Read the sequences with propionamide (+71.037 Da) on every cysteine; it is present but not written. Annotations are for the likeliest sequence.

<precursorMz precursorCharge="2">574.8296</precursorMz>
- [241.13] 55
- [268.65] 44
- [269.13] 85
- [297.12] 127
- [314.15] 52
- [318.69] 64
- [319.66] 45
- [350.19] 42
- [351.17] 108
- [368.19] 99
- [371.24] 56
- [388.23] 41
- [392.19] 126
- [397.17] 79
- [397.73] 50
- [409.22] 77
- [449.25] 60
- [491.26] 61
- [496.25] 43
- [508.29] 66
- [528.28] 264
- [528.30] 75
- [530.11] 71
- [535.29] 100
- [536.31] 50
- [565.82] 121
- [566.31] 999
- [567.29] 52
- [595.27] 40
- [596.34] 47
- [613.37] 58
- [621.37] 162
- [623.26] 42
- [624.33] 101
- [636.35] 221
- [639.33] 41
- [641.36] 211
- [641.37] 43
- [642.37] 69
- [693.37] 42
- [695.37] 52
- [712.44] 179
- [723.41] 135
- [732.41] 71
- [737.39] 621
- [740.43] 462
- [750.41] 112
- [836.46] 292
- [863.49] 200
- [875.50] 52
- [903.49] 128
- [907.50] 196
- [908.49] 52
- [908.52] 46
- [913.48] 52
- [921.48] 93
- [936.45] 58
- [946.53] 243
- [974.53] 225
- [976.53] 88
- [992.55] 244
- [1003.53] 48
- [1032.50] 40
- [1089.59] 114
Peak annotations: [(566.31, "prec-NH3 2+"), (740.43, "b6"), (528.28, "b4"), (992.55, "y8"), (946.53, "a8"), (974.53, "b8"), (641.36, "b5"), (863.49, "y7"), (712.44, "a6"), (621.37, "y5"), (723.41, "b6-NH3"), (903.49, "b7"), (392.19, "y3-NH3"), (565.82, "prec-H2O 2+"), (750.41, "y6"), (624.33, "b5-NH3"), (269.13, "b2-NH3"), (409.22, "y3"), (732.41, "y6-H2O"), (508.29, "y4"), (491.26, "y4-NH3"), (613.37, "a5"), (371.24, "a3"), (875.50, "a7")]
Leading candidate: RELELVYAR
Conf.: 0.99
Modifications: none; Elemental formula: C51H85N15O15; Monoisotopic mass: 1147.6350 Da; Precursor mass error: +8.4 ppm; Matched intensity: 56%; Source protein: Major vault protein (MVP, Q14764); Protein positions: 766-774; Taxon: Homo sapiens; Specificity: one end was not made by the enzyme; Residues whose order the peaks leave open: none

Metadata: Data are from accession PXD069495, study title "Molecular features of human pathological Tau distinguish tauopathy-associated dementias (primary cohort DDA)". The sample analysed here came from Homo sapiens. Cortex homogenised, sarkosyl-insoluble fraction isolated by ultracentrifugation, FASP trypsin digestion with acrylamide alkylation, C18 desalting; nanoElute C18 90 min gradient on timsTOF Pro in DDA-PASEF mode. Sample details: material: cerebral cortex; clinical group: Alzheimer disease; extract: sarkosyl-insoluble fraction. Protease for the digest: trypsin. MS/MS acquired on timsTOF Pro.